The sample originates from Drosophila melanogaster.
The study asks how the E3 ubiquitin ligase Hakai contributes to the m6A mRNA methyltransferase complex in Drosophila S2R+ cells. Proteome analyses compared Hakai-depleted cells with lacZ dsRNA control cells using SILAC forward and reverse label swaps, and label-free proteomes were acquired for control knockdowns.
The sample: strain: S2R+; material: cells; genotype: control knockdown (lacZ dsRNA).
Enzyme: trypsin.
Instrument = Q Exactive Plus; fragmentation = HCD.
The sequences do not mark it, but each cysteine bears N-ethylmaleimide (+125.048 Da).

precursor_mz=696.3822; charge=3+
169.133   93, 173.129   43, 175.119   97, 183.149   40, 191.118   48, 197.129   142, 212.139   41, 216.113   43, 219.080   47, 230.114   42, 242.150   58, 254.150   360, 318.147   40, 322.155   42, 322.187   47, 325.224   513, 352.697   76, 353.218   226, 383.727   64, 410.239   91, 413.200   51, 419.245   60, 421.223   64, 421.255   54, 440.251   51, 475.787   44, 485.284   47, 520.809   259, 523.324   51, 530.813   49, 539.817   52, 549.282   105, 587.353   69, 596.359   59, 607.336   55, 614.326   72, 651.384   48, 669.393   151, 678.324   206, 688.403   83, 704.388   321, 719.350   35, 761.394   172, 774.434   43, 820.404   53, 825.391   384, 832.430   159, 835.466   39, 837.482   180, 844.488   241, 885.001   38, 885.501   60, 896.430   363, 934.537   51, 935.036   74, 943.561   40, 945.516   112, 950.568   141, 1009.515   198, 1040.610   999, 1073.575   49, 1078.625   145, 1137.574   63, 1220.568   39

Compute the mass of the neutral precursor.
That works out to 2086.125 Da: (m/z − 1.00728) × 3.

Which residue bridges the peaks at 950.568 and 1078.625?
Subtraction gives 128.057, which matches the residue mass of glutamine (Q) (128.059).

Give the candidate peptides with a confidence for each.
KTPLTQPALQLAFEQVM(ox)R
Confidence: secure

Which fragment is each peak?
175.119 [y1]; 212.139 [b2-H2O]; 322.155 [y2]; 383.727 [b7++]; 410.239 [b8-H2O++]; 413.200 [y6++]; 419.245 [b8++]; 421.223 [y3]; 440.251 [int(PLTQ)]; 475.787 [b9++]; 485.284 [y4-CH4SO]; 523.324 [b5-H2O]; 530.813 [b10-H2O++]; 539.817 [b10++]; 549.282 [y4]; 587.353 [b11-H2O++]; 596.359 [b11++]; 614.326 [y5-CH4SO]; 651.384 [b6-H2O]; 669.393 [b6]; 678.324 [y5]; 761.394 [y6-CH4SO]; 825.391 [y6]; 832.430 [y7-CH4SO]; 837.482 [b8]; 896.430 [y7]; 945.516 [y8-CH4SO]; 950.568 [b9]; 1009.515 [y8]; 1073.575 [y9-CH4SO]; 1078.625 [b10]; 1137.574 [y9]

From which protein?
Ubiquitin conjugation factor E4 B (Ube4B, Q9VK44), residues 367 to 384.

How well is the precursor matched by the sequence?
The calculated m/z equals 696.3821; accordingly, the error equals +0.1 ppm.